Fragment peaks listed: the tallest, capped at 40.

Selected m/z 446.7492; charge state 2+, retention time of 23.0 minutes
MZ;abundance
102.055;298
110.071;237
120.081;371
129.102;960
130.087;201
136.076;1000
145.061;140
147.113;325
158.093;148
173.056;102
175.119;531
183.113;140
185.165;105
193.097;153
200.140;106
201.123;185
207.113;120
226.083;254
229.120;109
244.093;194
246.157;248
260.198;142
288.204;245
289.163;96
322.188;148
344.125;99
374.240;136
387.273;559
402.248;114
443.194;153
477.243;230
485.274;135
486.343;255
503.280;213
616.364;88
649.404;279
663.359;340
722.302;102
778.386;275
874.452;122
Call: ENYVVIR
Posterior probability: 0.99
Mods: none
Molecular formula: C40H65N11O12
Theoretical neutral mass: 891.4814 Da
Mass error: +2.7 ppm
Share of listed intensity explained: 39%
Cleavages seen: 5 of 6
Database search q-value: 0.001
Neutral mass: 891.484 Da
Assignments:
175.12	y1
288.20	y2
387.27	y3
486.34	y4
649.40	y5
244.09	b2
158.09	y1-NH3
226.08	b2-H2O
102.06	a1
136.08	imm Y

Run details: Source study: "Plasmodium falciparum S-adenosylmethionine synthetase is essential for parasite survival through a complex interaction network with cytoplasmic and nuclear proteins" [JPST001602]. The study characterises S-adenosylmethionine synthetase (PfSAMS) of Plasmodium falciparum with a conditional knockdown and proximity-dependent biotin identification (BioID). Parasite lines expressing PfSAMS fused to GFP-BirA were biotin-labelled, and biotinylated proteins from schizonts or gametocytes were enriched on streptavidin and compared with controls to define the PfSAMS interaction network. Conditions of this sample: organism: Plasmodium falciparum; strain: NF54; extract: streptavidin pull-down of biotinylated proteins; method: nanoLC-MS/MS Orbitrap Exploris 480 DDA positive mode. Protein cleavage by trypsin. Peptides were fragmented with HCD.